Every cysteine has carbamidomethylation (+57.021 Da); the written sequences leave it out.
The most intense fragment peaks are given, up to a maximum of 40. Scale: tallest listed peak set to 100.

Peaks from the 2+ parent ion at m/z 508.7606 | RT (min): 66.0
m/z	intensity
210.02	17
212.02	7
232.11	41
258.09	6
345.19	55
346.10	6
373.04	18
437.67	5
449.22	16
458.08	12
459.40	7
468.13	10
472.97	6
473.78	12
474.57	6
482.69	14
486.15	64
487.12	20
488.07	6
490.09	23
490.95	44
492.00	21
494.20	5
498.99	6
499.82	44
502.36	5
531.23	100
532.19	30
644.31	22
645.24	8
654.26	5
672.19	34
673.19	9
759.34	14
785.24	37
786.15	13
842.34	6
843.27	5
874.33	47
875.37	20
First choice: AADDLWLGR (0.50); or AADDLWIGR (0.50)
Explained peaks, taking the likeliest candidate: 531.23 is y4, 486.15 is b5, 345.19 is y3, 874.33 is y7, 499.82 is p-H2O++, 232.11 is y2, 785.24 is b7, 672.19 is b6, 532.19 is y4 isotope, 644.31 is y5, 875.37 is y7 isotope, 487.12 is b5 isotope, 373.04 is b4, 759.34 is y6, 786.15 is b7 isotope, 468.13 is b5-H2O, 673.19 is b6 isotope, 645.24 is y5 isotope, 258.09 is b3, 842.34 is b8, 437.67 is y7++, 654.26 is b6-H2O

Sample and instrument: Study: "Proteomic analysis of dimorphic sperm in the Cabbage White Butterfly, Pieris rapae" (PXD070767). organism=Pieris rapae rapae. The study characterizes the sperm proteome of the Cabbage White butterfly, comparing fertilizing eupyrene sperm with anucleate apyrene sperm. Sperm morphs were separated by panning from wild-caught adult males, pooled three males per biological replicate (six per morph), and analyzed label-free with technical replicates. Conditions of this sample: health: wild-caught adult male. The proteins had been digested by trypsin. The peptide ions were fragmented by CID; the mass spectrometer was Orbitrap Fusion Lumos. MS2 resolution: low (0.5 m/z tolerance).